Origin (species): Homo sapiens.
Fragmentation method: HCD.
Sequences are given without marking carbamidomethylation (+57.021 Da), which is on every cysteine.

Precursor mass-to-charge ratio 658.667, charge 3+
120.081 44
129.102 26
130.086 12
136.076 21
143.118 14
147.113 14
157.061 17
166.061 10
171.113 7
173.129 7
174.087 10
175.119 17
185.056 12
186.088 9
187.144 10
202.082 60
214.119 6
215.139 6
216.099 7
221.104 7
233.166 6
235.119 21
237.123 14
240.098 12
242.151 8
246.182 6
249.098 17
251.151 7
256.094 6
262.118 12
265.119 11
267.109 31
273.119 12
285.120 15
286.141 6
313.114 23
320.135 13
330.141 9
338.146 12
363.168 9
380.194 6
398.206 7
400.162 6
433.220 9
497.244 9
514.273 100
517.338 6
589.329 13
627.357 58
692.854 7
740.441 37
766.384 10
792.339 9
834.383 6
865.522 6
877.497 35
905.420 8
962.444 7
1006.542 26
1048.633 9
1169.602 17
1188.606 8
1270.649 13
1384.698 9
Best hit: SNAGLFNTYEHLLPGNAR, probability 99%
Modified residues: none
Formula: C87H132N26O27
Share of listed intensity explained: 70%
Measured neutral mass: 1972.979 Da
Stretches of unproven order: S1-N2, P14-A17
Peak identities:
120.081 44 immonium F
129.102 26 none
130.086 12 none
136.076 21 immonium Y
143.118 14 GL-CO internal
147.113 14 none
157.061 17 none
166.061 10 none
171.113 7 GL internal
173.129 7 none
174.087 10 a2+
175.119 17 y1+
185.056 12 b2-NH3+
186.088 9 NA internal
187.144 10 none
202.082 60 b2+
214.119 6 none
215.139 6 none
216.099 7 NT internal
221.104 7 none
233.166 6 none
235.119 21 none
237.123 14 TY-CO internal
240.098 12 none
242.151 8 AGL internal
246.182 6 none
249.098 17 EH-H2O internal
251.151 7 HL internal
256.094 6 b3-NH3+
262.118 12 FN internal
265.119 11 TY internal
267.109 31 EH internal
273.119 12 b3+
285.120 15 none
286.141 6 none
313.114 23 b4-NH3+
320.135 13 none
330.141 9 b4+
338.146 12 none
363.168 9 FNT internal
380.194 6 EHL internal
398.206 7 none
400.162 6 none
433.220 9 none
497.244 9 y5-NH3+
514.273 100 y5+
517.338 6 none
589.329 13 none
627.357 58 y6+
692.854 7 y12++
740.441 37 y7+
766.384 10 y13++
792.339 9 none
834.383 6 none
865.522 6 none
877.497 35 y8+
905.420 8 none
962.444 7 none
1006.542 26 y9+
1048.633 9 none
1169.602 17 y10+
1188.606 8 none
1270.649 13 y11+
1384.698 9 y12+